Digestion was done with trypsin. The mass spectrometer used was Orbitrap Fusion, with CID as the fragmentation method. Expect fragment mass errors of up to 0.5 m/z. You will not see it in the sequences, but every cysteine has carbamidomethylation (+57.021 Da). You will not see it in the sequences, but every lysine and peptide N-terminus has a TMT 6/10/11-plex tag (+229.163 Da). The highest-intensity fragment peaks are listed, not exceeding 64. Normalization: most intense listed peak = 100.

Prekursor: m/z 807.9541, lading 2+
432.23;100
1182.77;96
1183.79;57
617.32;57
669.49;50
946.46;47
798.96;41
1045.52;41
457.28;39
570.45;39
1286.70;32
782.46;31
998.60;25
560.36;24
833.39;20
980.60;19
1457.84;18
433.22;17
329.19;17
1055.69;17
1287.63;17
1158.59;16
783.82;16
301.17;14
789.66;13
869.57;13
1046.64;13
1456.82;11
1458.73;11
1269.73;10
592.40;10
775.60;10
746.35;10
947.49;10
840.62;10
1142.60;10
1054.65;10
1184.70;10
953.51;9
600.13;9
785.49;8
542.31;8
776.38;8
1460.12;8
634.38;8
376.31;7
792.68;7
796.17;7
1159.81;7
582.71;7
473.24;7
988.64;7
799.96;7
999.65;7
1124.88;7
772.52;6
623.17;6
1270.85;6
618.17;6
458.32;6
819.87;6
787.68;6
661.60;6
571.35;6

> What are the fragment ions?
y5 473.24, y6 560.36, y7 617.32, y8 746.35, y9 833.39, y10 946.46, y11 1045.52, y12 1158.59, y13 1286.70, b1 329.19, b2 457.28, b3 570.45, b4 669.49, b5 782.46, b6 869.57, b7 998.60, b8 1055.69, b9 1142.60, y13-NH3 1269.73, b7-H2O 980.60, a1 or y3-H2O 301.17, a3 or y6-H2O 542.31, precursor-H2O++ 798.96, b2 13C 458.32, b3 13C 571.35, y7 13C 618.17, y10 13C 947.49, b7 13C 999.65, y11 13C 1046.64, y13-NH3 13C 1270.85, y13 13C 1287.63

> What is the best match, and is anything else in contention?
{"VQIVLSEGSGPSGR": 0.99}